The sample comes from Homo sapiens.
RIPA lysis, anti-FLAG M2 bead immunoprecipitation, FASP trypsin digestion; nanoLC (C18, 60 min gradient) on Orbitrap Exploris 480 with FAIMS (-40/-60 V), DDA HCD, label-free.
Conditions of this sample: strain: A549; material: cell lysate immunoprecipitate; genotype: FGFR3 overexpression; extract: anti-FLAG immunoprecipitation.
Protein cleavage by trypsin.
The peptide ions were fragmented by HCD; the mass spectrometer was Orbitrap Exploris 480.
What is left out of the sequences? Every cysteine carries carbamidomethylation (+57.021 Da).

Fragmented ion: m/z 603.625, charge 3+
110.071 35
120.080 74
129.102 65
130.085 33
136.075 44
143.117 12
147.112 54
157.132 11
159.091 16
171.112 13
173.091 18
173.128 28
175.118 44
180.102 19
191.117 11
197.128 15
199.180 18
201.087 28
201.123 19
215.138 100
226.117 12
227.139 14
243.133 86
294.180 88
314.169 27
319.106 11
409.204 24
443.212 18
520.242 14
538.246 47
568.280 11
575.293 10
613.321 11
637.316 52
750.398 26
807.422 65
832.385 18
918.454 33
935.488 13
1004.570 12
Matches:
1) LEAELGNM[+15.9949]QGLVEDFK (high)
Modifications: oxidation on M8; Calculated monoisotopic mass: 1807.8662 Da; Bond coverage: 12 of 15; From protein: Keratin, type II cytoskeletal 8 (KRT8, P05787); Location: 161-176; Observed mass: 1807.853 Da; Stretches of unproven order: L1-E2, L5-G6, N7-M8
Fragment ions:
215.138 → a2+
294.180 → y2+
243.133 → b2+
120.080 → immonium F
129.102 → y1-H2O+
807.422 → y7+
147.112 → y1+
637.316 → y5+
538.246 → y4+
918.454 → y8-NH3+
130.085 → y1-NH3+
201.087 → internal EA
314.169 → b3+
750.398 → y6+
409.204 → y3+
443.212 → b4+
173.091 → internal EA-CO
520.242 → y4-H2O+
171.112 → internal LG
935.488 → y8+
143.117 → internal LG-CO
613.321 → b6+
319.106 → internal GNM[+15.9949]